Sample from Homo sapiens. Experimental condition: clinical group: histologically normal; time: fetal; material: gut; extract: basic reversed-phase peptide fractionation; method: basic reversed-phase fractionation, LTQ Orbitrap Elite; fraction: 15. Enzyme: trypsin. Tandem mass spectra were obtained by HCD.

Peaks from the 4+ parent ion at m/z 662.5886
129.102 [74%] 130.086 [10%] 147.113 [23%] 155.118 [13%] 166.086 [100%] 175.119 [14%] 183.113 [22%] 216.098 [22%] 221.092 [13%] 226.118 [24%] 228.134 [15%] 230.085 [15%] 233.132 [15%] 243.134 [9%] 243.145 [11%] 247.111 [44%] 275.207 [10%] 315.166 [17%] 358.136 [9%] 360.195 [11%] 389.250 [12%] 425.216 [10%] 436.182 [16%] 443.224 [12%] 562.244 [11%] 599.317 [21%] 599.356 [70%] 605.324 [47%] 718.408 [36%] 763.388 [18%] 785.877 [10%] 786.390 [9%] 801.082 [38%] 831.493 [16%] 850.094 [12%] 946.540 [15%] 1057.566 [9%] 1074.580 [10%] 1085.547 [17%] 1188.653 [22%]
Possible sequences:
1) VM(ox)LESEREQNVKNQDLISENKK - probable, 90%
Modifications: oxidation on M2 | Calculated mass: 2646.3283 Da | Mass error: -1.1 ppm | Share of listed intensity explained: 44% | Backbone bonds with an ion: 10 of 21 | Source protein: Transport and Golgi organization protein 1 homolog (MIA3, Q5JRA6) | Organism: Homo sapiens | Neutral mass: 2646.325 Da | Order taken from the database: E4-N13, Q14-D15, S18-E19
Annotated peaks:
129.10  y(1)-18
130.09  y(1)-17
147.11  y(1)
183.11  b(2)-64
247.11  b(2)
275.21  y(2)
358.14  int NQD
360.20  b(3)
389.25  y(3)
605.32  y(5)
718.41  y(6)
763.39  y(19)^3
801.08  y(20)^3
831.49  y(7)
850.09  y(21)^3
1074.58  y(9)